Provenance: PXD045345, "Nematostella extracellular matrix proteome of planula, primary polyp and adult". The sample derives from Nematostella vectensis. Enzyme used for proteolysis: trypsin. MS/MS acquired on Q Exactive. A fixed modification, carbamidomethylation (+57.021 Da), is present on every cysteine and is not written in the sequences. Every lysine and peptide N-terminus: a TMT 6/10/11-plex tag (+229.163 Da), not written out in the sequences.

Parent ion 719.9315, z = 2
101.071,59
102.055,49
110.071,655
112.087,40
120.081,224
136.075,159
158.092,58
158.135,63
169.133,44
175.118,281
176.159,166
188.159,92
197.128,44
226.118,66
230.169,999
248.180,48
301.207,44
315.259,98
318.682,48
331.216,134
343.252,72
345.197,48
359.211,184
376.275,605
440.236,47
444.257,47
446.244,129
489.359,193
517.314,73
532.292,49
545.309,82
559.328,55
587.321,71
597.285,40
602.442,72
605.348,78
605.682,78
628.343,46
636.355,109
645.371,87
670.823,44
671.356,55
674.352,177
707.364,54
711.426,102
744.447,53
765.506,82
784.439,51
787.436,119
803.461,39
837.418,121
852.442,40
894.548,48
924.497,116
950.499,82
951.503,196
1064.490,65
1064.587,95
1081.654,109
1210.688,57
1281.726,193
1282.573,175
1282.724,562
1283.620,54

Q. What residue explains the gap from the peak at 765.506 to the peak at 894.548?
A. With a residue mass of 129.043, glutamate (E) matches the gap of 129.042.

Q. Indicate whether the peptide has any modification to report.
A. No, none.

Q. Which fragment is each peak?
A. 102.055 is imm(E), 136.075 is imm(Y), 230.169 is intact tag, 331.216 is a(1), 359.211 is b(1), 376.275 is y(1), 446.244 is b(2), 489.359 is y(2), 517.314 is a(3), 545.309 is b(3), 602.442 is y(3), 674.352 is b(4), 765.506 is y(4), 837.418 is b(5), 894.548 is y(5), 950.499 is b(6)

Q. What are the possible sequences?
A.
  ESVEYLLK: 0.99

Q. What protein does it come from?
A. Methyltransferase type 11 domain-containing protein (NEMVEDRAFT_v1g245326, A7SHL2), residues 29 to 36.

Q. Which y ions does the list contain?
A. y1, y2, y3, y4 and y5.

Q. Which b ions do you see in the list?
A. b1, b2, b3, b4, b5 and b6.